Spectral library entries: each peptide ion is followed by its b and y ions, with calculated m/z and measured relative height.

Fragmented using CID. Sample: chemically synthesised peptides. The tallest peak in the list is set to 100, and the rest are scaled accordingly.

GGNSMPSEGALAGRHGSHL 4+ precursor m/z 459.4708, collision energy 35
* 132.10[0.3] <y(1)+>
* 184.10[1.1] <y(5)+++>
* 207.11[0.4] <y(4)++>
* 229.09[4.5] <b(3)+>
* 236.13[0.1] <y(6)+++>
* 255.14[0.2] <y(7)+++>
* 269.16[1.0] <y(2)+>
* 316.13[20.9] <b(4)+>
* 316.51[20.9] <y(9)+++>
* 340.19[4.8] <y(10)+++>
* 356.19[0.9] <y(3)+>
* 359.20[15.7] <y(11)+++>
* 382.20[15.2] <y(7)++>
* 402.21[10.4] <y(12)+++>
* 413.21[3.8] <y(4)+>
* 417.72[41.5] <y(8)++>
* 431.22[100.0] <y(13)+++>
* 447.17[22.3] <b(5)+>
* 463.57[36.2] <y(14)+++>
* 474.26[29.4] <y(9)++>
* 493.90[0.4] <b(16)+++>
* 507.25[91.9] <y(15)+++>
* 509.78[10.5] <y(10)++>
* 536.26[55.3] <y(16)+++>
* 538.29[41.2] <y(11)++>
* 544.22[2.4] <b(6)+>
* 550.27[3.2] <y(5)+>
* 568.59[57.0] <b(18)+++>
* 574.28[30.0] <y(17)+++>
* 593.28[2.8] <y(18)+++>
* 602.81[24.5] <y(12)++>
* 643.30[0.6] <b(14)++>
* 646.33[21.0] <y(13)++>
* 694.86[65.9] <y(14)++>
* 706.37[0.3] <y(6)+>
* 740.34[0.3] <b(16)++>
* 760.29[7.5] <b(8)+>
* 760.38[7.5] <y(15)++>
* 763.40[1.3] <y(7)+>
* 803.89[0.3] <y(16)++>
* 817.31[0.8] <b(9)+>
* 834.43[0.9] <y(8)+>
* 852.39[0.4] <b(18)++>
* 888.35[0.8] <b(10)+>
* 889.42[0.2] <y(18)++>
* 947.52[0.1] <y(9)+>
* 1001.44[0.1] <b(11)+>
* 1075.58[0.1] <y(11)+>

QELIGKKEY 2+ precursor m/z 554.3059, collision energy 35
* 182.08[7.9] <y(1)+>
* 258.11[18.3] <b(2)+>
* 284.16[0.3] <y(4)++>
* 311.12[6.5] <y(2)+>
* 335.20[1.8] <b(6)++>
* 369.21[9.9] <y(6)++>
* 371.19[28.1] <b(3)+>
* 399.25[1.2] <b(7)++>
* 425.76[20.0] <y(7)++>
* 439.22[54.3] <y(3)+>
* 463.77[47.6] <b(8)++>
* 484.28[9.1] <b(4)+>
* 490.28[6.9] <y(8)++>
* 541.30[2.4] <b(5)+>
* 567.31[5.4] <y(4)+>
* 624.34[100.0] <y(5)+>
* 669.39[8.8] <b(6)+>
* 737.42[40.0] <y(6)+>
* 797.49[12.8] <b(7)+>
* 850.50[47.2] <y(7)+>
* 926.53[5.6] <b(8)+>
* 979.55[2.4] <y(8)+>

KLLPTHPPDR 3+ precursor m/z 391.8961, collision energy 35
* 175.12[15.3] <y(1)+>
* 178.14[0.3] <b(3)++>
* 194.10[0.6] <y(3)++>
* 242.63[100.0] <y(4)++>
* 277.19[0.3] <b(5)++>
* 290.15[1.3] <y(2)+>
* 311.16[13.0] <y(5)++>
* 345.72[27.2] <b(6)++>
* 355.27[3.4] <b(3)+>
* 361.68[3.4] <y(6)++>
* 387.20[7.9] <y(3)+>
* 394.24[0.1] <b(7)++>
* 410.21[73.2] <y(7)++>
* 442.77[0.7] <b(8)++>
* 452.32[0.8] <b(4)+>
* 466.75[51.3] <y(8)++>
* 484.25[80.6] <y(4)+>
* 500.28[15.2] <b(9)++>
* 523.29[52.4] <y(9)++>
* 553.37[7.0] <b(5)+>
* 621.31[1.9] <y(5)+>
* 690.43[18.9] <b(6)+>
* 722.36[1.0] <y(6)+>
* 819.41[5.3] <y(7)+>
* 932.49[0.1] <y(8)+>

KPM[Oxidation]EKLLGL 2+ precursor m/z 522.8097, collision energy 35
* 189.12[14.2] <y(2)+>
* 226.15[12.7] <b(2)+>
* 272.20[0.2] <y(5)++>
* 302.21[12.3] <y(3)+>
* 315.67[0.5] <b(5)++>
* 372.21[6.7] <b(6)++>
* 373.19[4.8] <b(3)+>
* 410.24[3.6] <y(7)++>
* 428.75[96.0] <b(7)++>
* 457.26[19.3] <b(8)++>
* 458.76[100.0] <y(8)++>
* 502.23[10.6] <b(4)+>
* 543.39[7.2] <y(5)+>
* 630.33[17.2] <b(5)+>
* 672.43[8.2] <y(6)+>
* 743.41[29.6] <b(6)+>
* 819.46[13.5] <y(7)+>
* 856.50[23.8] <b(7)+>
* 913.52[3.4] <b(8)+>
* 916.52[34.4] <y(8)+>

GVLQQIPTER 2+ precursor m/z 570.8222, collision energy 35
* 175.12[0.9] <y(1)+>
* 270.18[5.1] <b(3)+>
* 304.16[0.5] <y(2)+>
* 308.18[0.1] <y(5)++>
* 372.21[0.1] <y(6)++>
* 398.24[5.8] <b(4)+>
* 405.21[2.5] <y(3)+>
* 436.24[9.6] <y(7)++>
* 492.78[35.7] <y(8)++>
* 502.26[100.0] <y(4)+>
* 526.30[16.1] <b(5)+>
* 542.31[0.7] <y(9)++>
* 615.35[28.0] <y(5)+>
* 639.38[60.2] <b(6)+>
* 736.44[1.9] <b(7)+>
* 743.40[21.8] <y(6)+>
* 837.48[1.0] <b(8)+>
* 871.46[10.1] <y(7)+>
* 966.53[3.0] <b(9)+>
* 984.55[1.6] <y(8)+>

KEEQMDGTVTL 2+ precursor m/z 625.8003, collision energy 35
* 233.15[13.7] <y(2)+>
* 258.14[1.3] <b(2)+>
* 332.22[3.3] <y(3)+>
* 381.16[100.0] <b(6)++>
* 387.19[1.4] <b(3)+>
* 433.27[1.0] <y(4)+>
* 460.19[2.0] <b(8)++>
* 490.29[3.0] <y(5)+>
* 509.73[4.9] <b(9)++>
* 515.25[5.8] <b(4)+>
* 560.25[40.4] <b(10)++>
* 605.31[5.7] <y(6)+>
* 646.29[4.7] <b(5)+>
* 736.35[3.3] <y(7)+>
* 761.31[4.6] <b(6)+>
* 818.33[1.6] <b(7)+>
* 864.41[3.0] <y(8)+>
* 919.38[4.4] <b(8)+>
* 993.46[1.0] <y(9)+>
* 1018.45[29.5] <b(9)+>
* 1119.50[3.6] <b(10)+>
* 1122.50[0.8] <y(10)+>

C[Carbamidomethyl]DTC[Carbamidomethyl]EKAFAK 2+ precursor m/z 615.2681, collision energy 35
* 218.15[11.1] <y(2)+>
* 276.06[13.5] <b(2)+>
* 347.20[0.7] <y(6)++>
* 365.22[15.3] <y(3)+>
* 377.11[10.1] <b(3)+>
* 427.22[3.2] <y(7)++>
* 433.16[1.5] <b(7)++>
* 436.26[23.7] <y(4)+>
* 477.74[100.0] <y(8)++>
* 506.70[3.3] <b(8)++>
* 535.25[13.0] <y(9)++>
* 537.14[5.3] <b(4)+>
* 542.22[5.5] <b(9)++>
* 564.35[24.0] <y(5)+>
* 666.19[13.9] <b(5)+>
* 693.39[14.8] <y(6)+>
* 794.28[5.3] <b(6)+>
* 853.42[23.9] <y(7)+>
* 865.32[17.8] <b(7)+>
* 954.47[48.7] <y(8)+>
* 1012.39[23.6] <b(8)+>
* 1069.50[2.6] <y(9)+>
* 1083.42[36.8] <b(9)+>

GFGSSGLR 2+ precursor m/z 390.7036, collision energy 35
* 175.12[2.2] <y(1)+>
* 205.10[48.9] <b(2)+>
* 260.15[0.2] <y(5)++>
* 262.12[9.0] <b(3)+>
* 288.20[2.0] <y(2)+>
* 288.66[2.0] <y(6)++>
* 345.22[11.5] <y(3)+>
* 349.15[10.4] <b(4)+>
* 362.19[2.8] <y(7)++>
* 432.26[20.3] <y(4)+>
* 436.18[4.4] <b(5)+>
* 493.20[0.5] <b(6)+>
* 519.29[12.9] <y(5)+>
* 576.31[100.0] <y(6)+>
* 606.29[1.4] <b(7)+>
* 723.38[0.1] <y(7)+>

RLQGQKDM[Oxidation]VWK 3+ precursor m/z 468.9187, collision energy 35
* 147.11[13.2] <y(1)+>
* 167.10[0.5] <y(2)++>
* 199.63[3.4] <b(3)++>
* 216.63[0.4] <y(3)++>
* 228.14[1.7] <b(4)++>
* 270.19[25.5] <b(2)+>
* 292.17[0.9] <b(5)++>
* 333.19[30.1] <y(2)+>
* 347.67[13.5] <y(5)++>
* 356.22[2.3] <b(6)++>
* 398.25[55.3] <b(3)+>
* 411.71[10.7] <y(6)++>
* 432.26[10.5] <y(3)+>
* 455.27[36.8] <b(4)+>
* 475.74[1.4] <y(7)++>
* 536.78[27.5] <b(9)++>
* 568.28[4.3] <y(9)++>
* 579.30[27.7] <y(4)+>
* 583.33[100.0] <b(5)+>
* 624.82[4.7] <y(10)++>
* 629.82[88.3] <b(10)++>
* 694.32[42.3] <y(5)+>
* 711.43[15.6] <b(6)+>
* 822.42[12.5] <y(6)+>
* 826.45[7.0] <b(7)+>
* 950.48[0.5] <y(7)+>
* 973.49[1.3] <b(8)+>
* 1007.50[1.1] <y(8)+>
* 1135.56[0.2] <y(9)+>
* 1248.64[0.1] <y(10)+>
* 1258.64[0.1] <b(10)+>

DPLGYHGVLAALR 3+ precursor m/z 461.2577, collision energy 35
* 175.12[0.6] <y(1)+>
* 180.12[0.1] <y(3)++>
* 213.09[4.7] <b(2)+>
* 215.64[0.8] <y(4)++>
* 288.20[1.9] <y(2)+>
* 326.17[11.0] <b(3)+>
* 359.24[7.3] <y(3)+>
* 370.67[1.8] <b(7)++>
* 383.19[2.7] <b(4)+>
* 430.28[14.2] <y(4)+>
* 512.27[5.9] <b(10)++>
* 528.80[100.0] <y(10)++>
* 543.36[15.2] <y(5)+>
* 546.26[0.6] <b(5)+>
* 547.79[0.9] <b(11)++>
* 585.34[71.4] <y(11)++>
* 604.33[0.2] <b(12)++>
* 633.87[1.8] <y(12)++>
* 642.43[1.2] <y(6)+>
* 683.31[0.7] <b(6)+>
* 699.45[4.8] <y(7)+>
* 740.34[1.1] <b(7)+>
* 836.51[0.2] <y(8)+>
* 839.40[3.4] <b(8)+>
* 952.49[0.6] <b(9)+>
* 999.57[0.1] <y(9)+>
* 1023.53[0.1] <b(10)+>
* 1056.59[0.1] <y(10)+>
* 1094.56[0.1] <b(11)+>

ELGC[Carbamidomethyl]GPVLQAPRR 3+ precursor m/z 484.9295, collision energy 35
* 166.11[0.1] <y(2)++>
* 175.12[0.4] <y(1)+>
* 243.13[1.2] <b(2)+>
* 250.16[2.4] <y(4)++>
* 300.16[0.9] <b(3)+>
* 314.19[3.9] <y(5)++>
* 331.22[0.2] <y(2)+>
* 370.73[8.8] <y(6)++>
* 420.26[0.9] <y(7)++>
* 428.27[2.8] <y(3)+>
* 460.19[0.7] <b(4)+>
* 468.79[26.7] <y(8)++>
* 497.30[100.0] <y(9)++>
* 499.31[3.5] <y(4)+>
* 517.21[0.5] <b(5)+>
* 577.32[5.3] <y(10)++>
* 605.83[20.0] <y(11)++>
* 614.26[0.3] <b(6)+>
* 627.37[0.7] <y(5)+>
* 639.83[0.5] <b(12)++>
* 662.37[0.4] <y(12)++>
* 713.33[0.1] <b(7)+>
* 740.45[0.2] <y(6)+>
* 839.52[0.2] <y(7)+>
* 936.57[0.5] <y(8)+>
* 993.60[0.1] <y(9)+>

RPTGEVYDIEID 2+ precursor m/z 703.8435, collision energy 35
* 247.13[8.3] <y(2)+>
* 254.16[1.7] <b(2)+>
* 355.21[0.6] <b(3)+>
* 376.17[5.1] <y(3)+>
* 402.21[0.1] <b(7)++>
* 412.23[0.5] <b(4)+>
* 459.72[2.1] <b(8)++>
* 489.26[2.9] <y(4)+>
* 516.26[9.5] <b(9)++>
* 541.27[2.4] <b(5)+>
* 580.78[100.0] <b(10)++>
* 604.28[4.8] <y(5)+>
* 637.32[82.0] <b(11)++>
* 640.34[6.8] <b(6)+>
* 767.35[3.0] <y(6)+>
* 803.40[7.5] <b(7)+>
* 866.41[1.7] <y(7)+>
* 918.43[6.7] <b(8)+>
* 995.46[0.4] <y(8)+>
* 1031.52[26.4] <b(9)+>
* 1052.48[0.1] <y(9)+>
* 1153.53[0.9] <y(10)+>
* 1160.56[56.1] <b(10)+>
* 1273.64[0.5] <b(11)+>